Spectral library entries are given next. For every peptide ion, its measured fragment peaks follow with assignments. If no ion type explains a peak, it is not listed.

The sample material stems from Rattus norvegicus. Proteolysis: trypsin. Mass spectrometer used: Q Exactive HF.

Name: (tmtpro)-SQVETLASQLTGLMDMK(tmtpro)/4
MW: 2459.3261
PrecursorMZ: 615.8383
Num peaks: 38
187.144 65 int TL-28
215.139 83 int TL
216.098 147 int SQ
219.080 107 int MD-28
247.075 103 int MD
254.150 72 int LAS-18
272.161 80 int LAS
287.135 51 int ASQ
305.214 97 intact tag
392.246 95 b1
451.320 999 y1
502.295 111 b2-18
520.305 718 b2
582.360 609 y2
591.378 75 a3
619.373 655 b3
679.377 63 y3-18
697.387 791 y3
748.416 620 b4
821.468 54 a5
828.428 429 y4
831.453 792 b5-18
849.463 903 b5
941.512 64 y5
944.537 439 b6-18
962.548 360 b6
998.536 259 y6
1015.578 94 b7-18
1033.585 470 b7
1099.582 170 y7
1102.607 134 b8-18
1120.618 155 b8
1212.654 47 y8
1230.663 135 b9-18
1248.677 55 b9
1343.748 65 b10-18
1361.760 126 b10
1501.816 47 b12-18
Match confidence: 99%

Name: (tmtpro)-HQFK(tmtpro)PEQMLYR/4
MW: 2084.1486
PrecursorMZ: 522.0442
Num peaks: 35
110.071 165 imm H
120.081 175 imm F
136.076 56 imm Y
175.119 110 y1
199.108 80 int PE-28
221.640 106 b1^2
227.103 76 int PE
305.215 432 intact tag
321.156 37 y2-17
338.182 43 y2
355.161 101 int PEQ
414.279 149 a1
442.273 617 b1
451.267 66 y3
486.202 32 int PEQM
542.337 148 a2
570.332 687 b2
580.378 51 int FK(tmtpro)
599.286 28 int PEQML
689.405 134 a3
693.338 77 y5-17
708.436 37 int QFK(tmtpro)
710.365 301 y5
717.400 140 b3
821.394 83 y6-18
839.408 241 y6
919.435 70 y7-17
936.460 999 y7
1121.707 102 a4
1132.675 31 b4-17
1149.703 315 b4
1368.763 167 y8
1375.797 28 b6
1515.832 102 y9
1626.867 26 y10-17
Match confidence: 99%